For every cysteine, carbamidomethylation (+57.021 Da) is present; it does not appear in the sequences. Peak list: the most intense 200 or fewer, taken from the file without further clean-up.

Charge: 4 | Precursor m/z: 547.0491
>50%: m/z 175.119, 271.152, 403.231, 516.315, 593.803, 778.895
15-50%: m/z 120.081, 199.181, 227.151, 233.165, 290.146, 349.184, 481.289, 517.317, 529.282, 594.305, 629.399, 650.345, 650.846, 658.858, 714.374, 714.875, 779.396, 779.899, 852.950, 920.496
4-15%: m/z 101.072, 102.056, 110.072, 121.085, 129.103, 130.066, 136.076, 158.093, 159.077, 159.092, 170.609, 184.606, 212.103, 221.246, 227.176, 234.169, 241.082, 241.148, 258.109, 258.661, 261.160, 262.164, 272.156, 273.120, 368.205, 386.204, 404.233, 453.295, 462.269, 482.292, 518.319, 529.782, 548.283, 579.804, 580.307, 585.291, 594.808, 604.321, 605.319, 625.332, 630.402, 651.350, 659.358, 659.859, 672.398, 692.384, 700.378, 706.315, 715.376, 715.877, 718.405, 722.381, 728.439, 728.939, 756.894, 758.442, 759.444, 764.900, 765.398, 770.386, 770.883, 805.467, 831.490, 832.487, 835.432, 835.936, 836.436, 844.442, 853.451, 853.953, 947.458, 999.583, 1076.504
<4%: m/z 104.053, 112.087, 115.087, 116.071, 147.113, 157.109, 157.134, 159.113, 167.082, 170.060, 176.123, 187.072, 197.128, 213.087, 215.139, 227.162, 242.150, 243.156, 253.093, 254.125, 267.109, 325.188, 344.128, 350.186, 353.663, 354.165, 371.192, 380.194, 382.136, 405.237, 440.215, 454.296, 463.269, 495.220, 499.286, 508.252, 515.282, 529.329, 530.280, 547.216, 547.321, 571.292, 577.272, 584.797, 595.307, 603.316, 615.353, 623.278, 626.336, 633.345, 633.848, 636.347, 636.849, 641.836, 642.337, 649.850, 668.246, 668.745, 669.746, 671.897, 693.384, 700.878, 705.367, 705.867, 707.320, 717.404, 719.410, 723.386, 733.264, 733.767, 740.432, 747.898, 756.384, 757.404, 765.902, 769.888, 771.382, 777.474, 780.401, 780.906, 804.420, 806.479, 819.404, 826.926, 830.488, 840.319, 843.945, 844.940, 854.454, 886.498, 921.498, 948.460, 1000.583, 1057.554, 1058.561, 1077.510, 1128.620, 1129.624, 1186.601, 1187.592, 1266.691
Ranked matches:
  RNPLPNIDHELQELLIDR [0.99]
Mods: none
Elemental formula: C95H157N29O30
Monoisotopic mass: 2184.1651 Da
Precursor mass error: +1.0 ppm
Observed mass: 2184.167 Da
Marked peaks: 101.072 immonium Q; 102.056 immonium E; 110.072 immonium H; 112.087 immonium R-NH3; 157.109 y1-H2O; 158.093 y1-NH3; 175.119 y1; 176.123 y1 iso1; 184.606 b3++; 199.181 internal LL-CO; 212.103 internal NP; 227.176 internal LL; 241.148 b4++; 242.150 internal LQ; 243.156 a2; 253.093 internal DH; 254.125 b2-NH3; 258.109 internal QE; 258.661 y4++; 267.109 internal HE; 271.152 b2; 272.156 b2 iso1; 273.120 y2-NH3; 290.146 y2; 325.188 internal NPL; 368.205 b3; 371.192 internal ELQ; 380.194 internal HEL; 382.136 internal DHE; 386.204 y3-NH3; 403.231 y3; 404.233 y3 iso1; 405.237 y3 iso2; 440.215 internal PNID; 453.295 a4; 454.296 a4 iso1; 481.289 b4; 482.292 b4 iso1; 495.220 internal IDHE; 499.286 y4-NH3; 508.252 internal HELQ; 516.315 y4; 517.317 y4 iso1; 518.319 y4 iso2; 529.282 b9++; 529.782 b9++ iso1; 530.280 b9++ iso2; 577.272 internal PNIDH; 584.797 b10-H2O++; 585.291 b10-NH3++; 593.803 b10++; 594.305 b10++ iso1; 594.808 b10++ iso2; 595.307 b10++ iso3; 629.399 y5; 630.402 y5 iso1; 633.345 y10++; 633.848 y10++ iso1; 641.836 b11-NH3++; 642.337 b11-NH3++ iso1; 650.345 b11++; 650.846 b11++ iso1; 651.350 b11++ iso2; 692.384 b6; 693.384 b6 iso1; 705.367 b12-H2O++; 705.867 b12-NH3++; 706.315 internal PNIDHE; 707.320 internal PNIDHE iso1; 714.374 b12++; 714.875 b12++ iso1; 715.376 b12++ iso2; 715.877 b12++ iso3; 740.432 y6-H2O; 758.442 y6; 759.444 y6 iso1; 769.888 b13-H2O++; 770.386 b13-NH3++; 770.883 b13-NH3++ iso1; 771.382 b13-NH3++ iso2; 777.474 a7; 778.895 b13++; 779.396 b13++ iso1; 779.899 b13++ iso2; 780.401 b13++ iso3; 804.420 y13++; 805.467 b7; 826.926 b14-NH3++; 835.432 b14++; 835.936 b14++ iso1; 836.436 b14++ iso2; 843.945 y14-H2O++; 844.442 y14-NH3++; 844.940 y14-NH3++ iso1; 852.950 y14++; 853.451 y14++ iso1; 853.953 y14++ iso2; 854.454 y14++ iso3; 886.498 y7; 920.496 b8; 921.498 b8 iso1; 999.583 y8; 1000.583 y8 iso1; 1057.554 b9; 1058.561 b9 iso1; 1128.620 y9; 1129.624 y9 iso1; 1186.601 b10

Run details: Biological source: Homo sapiens. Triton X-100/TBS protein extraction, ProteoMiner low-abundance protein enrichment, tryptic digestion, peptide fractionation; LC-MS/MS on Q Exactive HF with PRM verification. Conditions of this sample: material: kidney tissue; method: LC-MS/MS, Q Exactive HF. Fragmentation used: HCD.